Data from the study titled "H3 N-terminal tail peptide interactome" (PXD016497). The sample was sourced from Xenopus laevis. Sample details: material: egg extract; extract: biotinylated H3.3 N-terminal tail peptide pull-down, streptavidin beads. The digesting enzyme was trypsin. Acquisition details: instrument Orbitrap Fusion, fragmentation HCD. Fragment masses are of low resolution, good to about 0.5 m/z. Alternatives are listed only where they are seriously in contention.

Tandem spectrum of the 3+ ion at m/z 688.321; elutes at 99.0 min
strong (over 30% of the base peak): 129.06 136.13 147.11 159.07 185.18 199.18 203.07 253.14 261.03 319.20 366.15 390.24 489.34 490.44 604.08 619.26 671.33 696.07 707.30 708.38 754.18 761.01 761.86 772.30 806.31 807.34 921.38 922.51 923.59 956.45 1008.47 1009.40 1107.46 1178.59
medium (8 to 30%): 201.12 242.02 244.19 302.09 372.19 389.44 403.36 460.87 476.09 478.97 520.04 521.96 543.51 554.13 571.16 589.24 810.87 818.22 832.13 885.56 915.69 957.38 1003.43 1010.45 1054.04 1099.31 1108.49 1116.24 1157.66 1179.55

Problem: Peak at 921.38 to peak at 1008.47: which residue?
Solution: The observed gap, 87.09, agrees with the residue mass of serine (S), 87.03.

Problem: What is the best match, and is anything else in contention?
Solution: MSSFGDFIAVSDVCDVATAK
Confidence in the match: very high
Not ruled out: none

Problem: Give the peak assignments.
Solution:
147.11 → y1
319.20 → y3
390.24 → y4
489.34 → y5
707.30 → y7
806.31 → y8
921.38 → y9
1008.47 → y10
1107.46 → y11
554.13 → y11++
1178.59 → y12
772.30 → b7
956.45 → b9
129.06 → y1-H2O
372.19 → y4-H2O
201.12 → y2-NH3 or b2-H2O
1009.40 → y10 M+1
1108.49 → y11 M+1
1179.55 → y12 M+1

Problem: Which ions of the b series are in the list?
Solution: b7 and b9.

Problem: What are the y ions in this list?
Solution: y1, y3, y4, y5, y7, y8, y9, y10, y11 and y12.

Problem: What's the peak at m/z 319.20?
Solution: You are looking at y3 at m/z 319.20, which corresponds to the last 3 residues (TAK), charge 1+.

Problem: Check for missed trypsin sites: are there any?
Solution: No missed sites.